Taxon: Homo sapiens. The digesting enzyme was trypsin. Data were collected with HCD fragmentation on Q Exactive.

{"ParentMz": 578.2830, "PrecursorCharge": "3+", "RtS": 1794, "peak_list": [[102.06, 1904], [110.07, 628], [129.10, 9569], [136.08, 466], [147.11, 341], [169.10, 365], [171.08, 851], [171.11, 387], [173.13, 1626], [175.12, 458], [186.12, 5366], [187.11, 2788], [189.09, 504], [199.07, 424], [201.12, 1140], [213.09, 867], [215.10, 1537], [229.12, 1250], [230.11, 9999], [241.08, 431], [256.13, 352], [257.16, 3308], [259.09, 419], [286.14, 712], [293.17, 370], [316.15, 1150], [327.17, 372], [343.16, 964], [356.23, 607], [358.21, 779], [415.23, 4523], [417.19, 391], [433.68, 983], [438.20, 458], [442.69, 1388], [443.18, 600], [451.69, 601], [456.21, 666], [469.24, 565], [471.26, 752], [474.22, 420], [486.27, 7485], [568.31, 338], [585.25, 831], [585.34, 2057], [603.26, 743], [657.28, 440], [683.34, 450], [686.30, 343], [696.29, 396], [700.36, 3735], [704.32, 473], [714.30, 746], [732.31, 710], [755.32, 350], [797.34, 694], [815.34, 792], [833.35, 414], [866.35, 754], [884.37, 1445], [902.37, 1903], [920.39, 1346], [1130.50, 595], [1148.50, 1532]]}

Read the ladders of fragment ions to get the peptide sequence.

Charge 3+ and m/z 578.2830 put the neutral mass of the precursor at 1731.827 Da.

y series, reading in from the C-terminus, initial value water plus a proton (19.018):
y2 230.11: +211.09 = a mass that would fit N + P
y3 358.21: +128.10 = K
y4 415.23: +57.02 = G
y5 486.27: +71.04 = A
y6 585.34: +99.07 = V
y7 700.36: +115.02 = D
Mass difference, last y ion to MH+: 1032.47 = an open gap

b ladder, read from the N-terminal end, beginning with a proton (1.007):
b? 474.22: +473.21 = an open gap
b? 603.26: +129.04 = E
b? 732.31: +129.05 = E
b? 833.35: +101.04 = T
b? 920.39: +87.04 = S
b? 1148.50: +228.11 = a mass that would fit D + L/I, or E + V, or M + P

The complement of y 700.36 lies 113.09 from b 920.39: L/I

These singly charged ions give only part of the sequence: [gap 473.21]EETSLDVAGK[gap 211.09]. L is written for L/I.

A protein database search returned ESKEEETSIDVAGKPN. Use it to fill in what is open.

473.21 Da is ESKE, whose residues add up to 473.212.
211.09 Da is PN, whose residues add up to 211.096.
The whole peptide comes to 1731.816 Da, against 1731.827 measured.

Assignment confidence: 0.99
Assignments: {"a1": 102.06, "internal VA": 171.11, "internal SI-CO": 173.13, "internal GK": 186.12, "internal DV-CO": 187.11, "a2": 189.09, "b2-H2O": 199.07, "internal SI": 201.12, "y2-NH3": 213.09, "internal DV": 215.10, "internal ID": 229.12, "y2": 230.11, "internal EE-H2O": 241.08, "internal AGK": 257.16, "internal EE": 259.09, "internal DVA": 286.14, "y6++": 293.17, "internal SID": 316.15, "b3-H2O": 327.17, "internal DVAG": 343.16, "internal VAGK": 356.23, "y3": 358.21, "y4": 415.23, "b8-H2O++": 451.69, "b4-H2O": 456.21, "y5-NH3": 469.24, "b4": 474.22, "y5": 486.27, "y6-NH3": 568.31, "b5-H2O": 585.25, "y6": 585.34, "b5": 603.26, "y7-NH3": 683.34, "y7": 700.36, "a6": 704.32, "b6-H2O": 714.30, "b6": 732.31, "b7-H2O": 815.34, "b7": 833.35, "b8-H2O": 902.37, "b8": 920.39, "b10-H2O": 1130.50, "b10": 1148.50}